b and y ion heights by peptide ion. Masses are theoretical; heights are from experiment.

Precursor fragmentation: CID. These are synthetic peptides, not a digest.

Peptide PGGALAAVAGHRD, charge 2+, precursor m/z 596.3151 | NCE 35
212.103: 47 b3;
283.140: 190 b4;
290.146: 49 y2;
363.188: 8 y7++;
396.224: 185 b5;
398.707: 51 y8++;
427.205: 92 y3;
451.746: 43 b11++;
455.249: 45 y9++;
467.261: 234 b6;
484.226: 377 y4;
490.767: 54 y10++;
519.278: 100 y11++;
529.796: 999 b12++;
538.298: 903 b7;
547.789: 125 y12++;
555.263: 544 y5;
637.367: 199 b8;
654.332: 332 y6;
708.404: 194 b9;
725.369: 438 y7;
765.425: 53 b10;
796.406: 481 y8;
902.484: 93 b11;
909.490: 179 y9;
980.527: 30 y10;
1037.549: 25 y11;
1058.585: 11 b12;
1094.570: 23 y12

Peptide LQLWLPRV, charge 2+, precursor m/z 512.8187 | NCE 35
242.150: 487 b2;
274.187: 12 y2;
355.234: 299 b3;
371.240: 359 y3;
392.247: 44 y6++;
454.279: 82 b7++;
456.277: 74 y7++;
484.324: 450 y4;
541.313: 130 b4;
654.397: 205 b5;
670.404: 604 y5;
751.450: 9 b6;
783.488: 999 y6;
907.551: 1 b7;
911.546: 7 y7

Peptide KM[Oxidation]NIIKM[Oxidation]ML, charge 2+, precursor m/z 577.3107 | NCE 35
252.136: 8 b4++;
263.142: 185 y2;
276.138: 72 b2;
308.678: 40 b5++;
326.182: 37 y5++;
390.181: 58 b3;
410.178: 358 y3;
446.243: 233 b7++;
503.265: 455 b4;
511.763: 999 b8++;
513.263: 807 y8++;
538.273: 450 y4;
616.349: 632 b5;
651.357: 317 y5;
744.444: 586 b6;
764.441: 68 y6;
878.484: 192 y7;
891.479: 132 b7;
1022.520: 16 b8;
1025.519: 335 y8

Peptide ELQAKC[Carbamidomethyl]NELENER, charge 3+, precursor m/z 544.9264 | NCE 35
175.119: 161 y1;
209.606: 22 y3++;
243.134: 122 b2;
274.127: 78 y4++;
304.162: 105 y2;
330.669: 426 y5++;
365.681: 11 b6++;
371.193: 96 b3;
395.190: 43 y6++;
418.204: 656 y3;
422.703: 61 b7++;
442.230: 55 b4;
452.212: 96 y7++;
487.224: 196 b8++;
532.227: 184 y8++;
547.247: 160 y4;
570.325: 32 b5;
596.275: 509 y9++;
608.287: 90 b10++;
631.793: 925 y10++;
660.331: 999 y5;
665.309: 6 b11++;
695.823: 697 y11++;
730.355: 61 b6;
752.365: 18 y12++;
789.374: 75 y6;
844.398: 34 b7;
903.417: 21 y7;
973.441: 39 b8;
1086.525: 8 b9

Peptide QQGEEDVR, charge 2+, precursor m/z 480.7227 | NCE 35
175.119: 600 y1;
257.124: 333 b2;
274.187: 500 y2;
314.146: 85 b3;
324.153: 99 y5++;
352.664: 130 y6++;
389.214: 417 y3;
416.693: 280 y7++;
518.257: 999 y4;
572.231: 131 b5;
647.299: 247 y5;
687.258: 287 b6;
704.321: 712 y6;
786.326: 224 b7;
832.380: 262 y7

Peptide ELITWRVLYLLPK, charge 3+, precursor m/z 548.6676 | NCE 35
179.128: 1 y3++;
235.670: 3 y4++;
243.134: 55 b2;
244.166: 31 y2;
317.202: 31 y5++;
356.218: 9 b3;
357.250: 40 y3;
373.744: 22 y6++;
400.227: 6 b6++;
423.278: 8 y7++;
449.761: 4 b7++;
457.266: 6 b4;
470.334: 81 y4;
501.329: 385 y8++;
506.303: 11 b8++;
587.835: 2 b9++;
594.369: 524 y9++;
633.397: 336 y5;
643.345: 2 b5;
644.892: 999 y10++;
700.919: 8 b11++;
701.434: 216 y11++;
746.481: 116 y6;
749.445: 3 b12++;
757.977: 11 y12++;
799.446: 1 b6;
845.549: 31 y7;
898.515: 4 b7;
1011.599: 1 b8;
1174.662: 1 b9

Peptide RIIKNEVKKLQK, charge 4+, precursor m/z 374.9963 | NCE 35
138.089: 3 y2++;
147.113: 138 y1;
171.129: 3 b4+++;
172.788: 1 y4+++;
192.142: 3 b3++;
194.631: 11 y3++;
209.143: 22 b5+++;
215.487: 2 y5+++;
248.509: 19 y6+++;
252.157: 8 b6+++;
256.189: 72 b4++;
258.679: 222 y4++;
270.192: 478 b2;
275.171: 62 y2;
291.524: 27 y7+++;
313.211: 179 b5++;
322.726: 119 y5++;
327.878: 9 b8+++;
329.538: 278 y8+++;
372.236: 1 y9+++;
372.261: 1 y6++;
377.732: 109 b6++;
383.277: 999 b3;
388.255: 358 y3;
408.271: 147 b10+++;
409.931: 80 y10+++;
447.626: 22 y11+++;
450.958: 182 b11+++;
491.314: 269 b8++;
493.803: 753 y8++;
511.371: 542 b4;
516.350: 356 y4;
555.361: 60 b9++;
557.851: 168 y9++;
611.903: 65 b10++;
614.393: 21 y10++;
625.414: 23 b5;
644.445: 89 y5;
670.935: 6 y11++;
675.933: 2 b11++;
743.514: 47 y6;
754.457: 20 b6;
853.525: 54 b7;
872.556: 4 y7;
981.620: 1 b8;
986.599: 2 y8

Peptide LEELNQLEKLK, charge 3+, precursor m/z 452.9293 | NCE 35
147.113: 4 y1;
194.650: 4 y3++;
243.134: 127 b2;
259.171: 2 y4++;
260.197: 6 y2;
315.713: 5 y5++;
372.177: 15 b3;
379.742: 6 y6++;
388.292: 12 y3;
436.764: 30 y7++;
485.261: 11 b4;
493.306: 78 y8++;
517.334: 40 y4;
549.295: 95 b9++;
557.827: 999 y9++;
599.304: 5 b5;
622.348: 226 y10++;
630.419: 22 y5;
727.362: 19 b6;
758.477: 3 y6;
840.446: 1 b7;
872.520: 3 y7;
969.489: 5 b8;
1097.584: 2 b9

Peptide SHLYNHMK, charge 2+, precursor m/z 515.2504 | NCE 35
147.113: 10 y1;
225.098: 520 b2;
251.126: 9 b4++;
265.131: 7 y4++;
278.153: 74 y2;
308.148: 6 b5++;
338.182: 360 b3;
376.677: 107 b6++;
403.205: 2 y6++;
415.212: 50 y3;
442.198: 88 b7++;
471.734: 167 y7++;
501.246: 50 b4;
529.255: 61 y4;
615.289: 28 b5;
692.318: 529 y5;
752.347: 123 b6;
805.403: 999 y6;
883.388: 151 b7

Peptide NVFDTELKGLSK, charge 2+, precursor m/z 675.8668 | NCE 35
214.119: 76 b2;
234.145: 55 y2;
323.218: 5 y6++;
347.229: 28 y3;
361.187: 102 b3;
404.250: 231 y4;
438.263: 63 y8++;
476.214: 68 b4;
495.777: 16 y9++;
532.345: 147 y5;
559.298: 14 b10++;
569.311: 999 y10++;
577.262: 27 b5;
602.814: 11 b11++;
618.845: 154 y11++;
645.429: 201 y6;
706.304: 46 b6;
774.472: 113 y7;
819.388: 94 b7;
875.520: 262 y8;
947.483: 16 b8;
990.547: 373 y9;
1004.505: 19 b9;
1117.589: 123 b10;
1137.615: 635 y10;
1204.621: 53 b11;
1236.683: 1 y11

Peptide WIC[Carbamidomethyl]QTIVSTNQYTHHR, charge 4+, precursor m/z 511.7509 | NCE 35
175.119: 3 y1;
225.122: 2 y3++;
238.454: 1 y5+++;
300.171: 7 b2;
312.178: 3 y2;
319.155: 3 y7+++;
352.837: 3 y8+++;
357.178: 2 y5++;
381.848: 21 y9+++;
414.871: 162 y10+++;
421.207: 10 y6++;
449.237: 5 y3;
452.565: 30 y11+++;
460.201: 7 b3;
478.228: 34 y7++;
486.248: 17 y12+++;
528.752: 53 y8++;
528.934: 53 y13+++;
550.284: 4 y4;
572.268: 362 y9++;
582.278: 23 y14+++;
588.260: 8 b4;
619.972: 13 y15+++;
621.802: 999 y10++;
623.962: 8 b15+++;
678.344: 43 y11++;
689.308: 117 b5;
713.348: 2 y5;
728.868: 4 y12++;
792.898: 1 y13++;
802.392: 85 b6;
841.406: 1 y6;
866.909: 2 b14++;
901.460: 6 b7;
929.455: 1 y15++

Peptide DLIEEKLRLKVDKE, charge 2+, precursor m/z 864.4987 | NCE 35
276.155: 51 y2;
342.202: 16 b3;
391.182: 56 y3;
421.237: 5 b7++;
444.269: 16 y7++;
471.245: 39 b4;
490.251: 78 y4;
499.287: 18 b8++;
600.288: 47 b5;
618.346: 66 y5;
619.877: 59 b10++;
629.380: 54 y10++;
669.411: 149 b11++;
726.925: 312 b12++;
728.383: 43 b6;
731.430: 65 y6;
750.443: 167 y12++;
790.972: 999 b13++;
806.985: 682 y13++;
841.467: 95 b7

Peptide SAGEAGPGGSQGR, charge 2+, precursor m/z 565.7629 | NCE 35
175.119: 38 y1;
216.098: 73 b3;
232.140: 44 y2;
281.141: 21 y6++;
329.667: 82 y7++;
345.140: 178 b4;
358.178: 32 y8++;
360.199: 59 y3;
393.696: 93 y9++;
416.178: 216 b5;
447.231: 99 y4;
458.218: 95 y10++;
473.199: 204 b6;
486.728: 576 y11++;
504.252: 235 y5;
522.247: 135 y12++;
561.274: 23 y6;
570.252: 35 b7;
627.273: 88 b8;
658.327: 899 y7;
684.295: 44 b9;
715.348: 999 y8;
771.327: 44 b10;
786.385: 569 y9;
899.385: 23 b11;
915.428: 16 y10;
956.407: 22 b12;
972.449: 49 y11;
1043.486: 6 y12

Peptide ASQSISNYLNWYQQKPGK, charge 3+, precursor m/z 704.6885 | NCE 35
204.134: 1 y2;
215.145: 1 y4++;
279.174: 1 y5++;
287.135: 10 b3;
301.187: 14 y3;
343.203: 3 y6++;
374.167: 25 b4;
424.735: 9 y7++;
429.282: 7 y4;
487.251: 41 b5;
517.775: 9 y8++;
557.341: 8 y5;
574.796: 26 y9++;
631.338: 26 y10++;
685.399: 7 y6;
688.326: 8 b7;
712.870: 26 y11++;
769.891: 111 y12++;
813.407: 999 y13++;
848.462: 7 y7;
851.389: 4 b8;
869.949: 254 y14++;
906.439: 5 b15++;
913.465: 618 y15++;
954.966: 1 b16++;
964.473: 3 b9;
977.495: 153 y16++;
983.476: 3 b17++;
1021.010: 8 y17++;
1034.542: 3 y8;
1078.516: 2 b10;
1148.585: 4 y9;
1261.669: 1 y10;
1264.596: 1 b11;
1427.659: 1 b12;
1538.775: 1 y12;
1555.718: 1 b13;
1683.776: 1 b14;
1811.871: 1 b15